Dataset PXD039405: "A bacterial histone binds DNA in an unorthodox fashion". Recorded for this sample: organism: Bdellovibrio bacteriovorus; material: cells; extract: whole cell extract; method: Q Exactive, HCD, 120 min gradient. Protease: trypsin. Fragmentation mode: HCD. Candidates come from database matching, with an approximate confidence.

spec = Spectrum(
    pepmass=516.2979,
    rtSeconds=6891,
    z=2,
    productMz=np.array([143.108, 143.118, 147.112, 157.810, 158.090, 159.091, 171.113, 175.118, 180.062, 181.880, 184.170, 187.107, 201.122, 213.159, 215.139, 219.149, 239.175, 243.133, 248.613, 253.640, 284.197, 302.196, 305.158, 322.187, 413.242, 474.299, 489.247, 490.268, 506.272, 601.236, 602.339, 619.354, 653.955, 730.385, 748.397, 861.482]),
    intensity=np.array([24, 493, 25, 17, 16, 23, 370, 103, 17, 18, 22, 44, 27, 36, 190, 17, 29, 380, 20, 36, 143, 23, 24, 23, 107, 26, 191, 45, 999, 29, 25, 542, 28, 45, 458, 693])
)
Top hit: AVLEIPSFR
P(correct): 99%
Chemical formula: C48H78N12O13; Monoisotopic mass: 1030.5811 Da; Error: +0.1 ppm; Matched intensity: 91%; Bond coverage: 6 of 8; Protein match: Carboxy-terminal processing protease (B9G79_12550, A0A1Z3NA75); Location: 193-201; Observed mass: 1030.581 Da; Order not fixed by the main ion series: A1-V2, P6-S7
Identified fragments:
a2 143.118
y1-17 158.090
b2 171.113
y1 175.118
internal VL 213.159
internal LE-28 215.139
internal LE 243.133
y4(2+) 253.640
b3 284.197
y2-17 305.158
y2 322.187
b4 413.242
y4-17 489.247
y4 506.272
y5 619.354
y6-18 730.385
y6 748.397
y7 861.482